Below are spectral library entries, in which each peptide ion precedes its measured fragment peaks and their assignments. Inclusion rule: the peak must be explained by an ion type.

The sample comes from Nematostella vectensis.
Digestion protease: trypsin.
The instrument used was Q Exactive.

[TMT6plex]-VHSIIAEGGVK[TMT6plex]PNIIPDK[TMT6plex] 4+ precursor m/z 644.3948
110.0710   24 imm. H
201.0862   29 internal AE
212.1019   156 internal PN
230.1691   326 tag ion
258.1071   24 internal AEG
301.2423   26 a1
329.2368   61 b1
376.2740   344 y1
438.3014   25 a2
466.2956   154 b2
491.3001   105 y2
514.3525   38 internal GVK[TMT6plex]
525.3325   52 a3
535.3168   183 b3-H2O
553.3270   399 b3
569.3584   22 internal K[TMT6plex]PN
571.3744   96 internal GGVK[TMT6plex]
588.3524   999 y3
638.4146   305 a4
648.3996   167 b4-H2O
666.4103   463 b4
751.4982   70 a5
779.4939   277 b5
850.5308   154 b6
979.5702   72 b7
1025.6130   54 y7
1036.5939   48 b8
1093.6140   56 b9
1382.8694   30 y8
1521.9464   31 y10-NH3
1538.9603   26 y10
1549.9391   173 b11
1595.9805   67 y11
1725.0234   50 y12
1761.0323   102 b13
1796.0583   53 y13
1846.1177   43 a14
1874.1191   42 b14
Est. probability: 99%

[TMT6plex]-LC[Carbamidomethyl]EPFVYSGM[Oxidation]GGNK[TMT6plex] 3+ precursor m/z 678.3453
102.0549   43 imm. E
120.0805   245 imm. F
133.0426   56 imm. C(cam)
136.0752   858 imm. Y
205.0633   89 internal GM[Oxidation]
217.1327   114 internal PF-CO
230.1693   534 tag ion
245.1276   42 internal PF
290.1124   78 internal YSG-H2O
308.1226   31 internal YSG
315.2578   45 a1
343.2529   107 b1
344.2014   68 y5-CH4SO²⁺
376.2015   42 y5²⁺
376.2742   255 y1
490.3170   153 y2
503.2834   141 b2
547.3384   207 y3
587.3316   45 y4-NH3
604.3621   636 y4
632.3248   864 b3
687.3968   119 y5-CH4SO
729.3777   324 b4
744.4175   289 y6-CH4SO
751.3984   47 y5
808.4150   86 y6
831.4487   312 y7-CH4SO
848.4511   338 a5
876.4454   999 b5
895.4474   106 y7
947.5189   205 a6
975.5137   601 b6
994.5117   131 y8-CH4SO
1058.5144   45 y8
1110.5818   31 a7
1138.5751   84 b7
Est. probability: 99%

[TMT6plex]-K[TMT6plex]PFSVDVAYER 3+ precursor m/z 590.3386
102.0549   49 imm. E
112.0867   72 imm. R-NH3
136.0752   302 imm. Y
158.0917   94 y1-NH3
175.1182   676 y1
207.1119   30 internal FS-CO
217.1325   99 internal PF-CO
230.1691   618 tag ion
235.1067   33 internal FS
245.1273   57 internal PF
265.1169   34 internal YE-CO
287.1335   70 y2-NH3
293.1114   49 internal YE
304.1600   37 y2
332.1586   39 internal PFS
450.1964   60 y3-NH3
467.2227   38 y3
538.2598   90 y4
546.2539   56 internal PFSVD
559.4304   769 a1
587.4253   515 b1
637.3271   444 y5
684.4774   37 b2
752.3536   132 y6
803.5510   137 a3
831.5453   103 b3
851.4210   60 y7
890.5823   95 a4
918.5776   168 b4
938.4531   126 y8
989.6502   85 a5
1017.6451   70 b5
1085.5211   67 y9
1132.6720   999 b6
1182.5732   521 y10
1203.7444   31 a7
1231.7388   339 b7
1274.7810   28 a8
1302.7761   413 b8
1465.8370   54 b9
Est. probability: 99%

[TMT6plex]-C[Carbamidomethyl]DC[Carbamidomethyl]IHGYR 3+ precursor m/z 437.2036
110.0710   999 imm. H
112.0867   75 imm. R-NH3
133.0424   171 imm. C(cam)
136.0751   57 imm. Y
158.0916   124 y1-NH3
175.1181   349 y1
193.0962   103 internal GY-CO
195.0868   117 internal HG
221.0913   35 internal GY
230.1690   713 tag ion
321.1542   21 y2-NH3
338.1802   47 y2
358.1486   28 internal HGY
362.2040   29 a1
378.1749   37 y3-NH3
390.1987   104 b1
395.2021   555 y3
505.2253   496 b2
515.2328   62 y4-NH3
532.2601   834 y4
637.2601   232 a3
645.3431   51 y5
665.2552   452 b3
750.3434   113 a4
778.3377   90 b4
805.3748   25 y6
920.3978   42 y7
Est. probability: 99%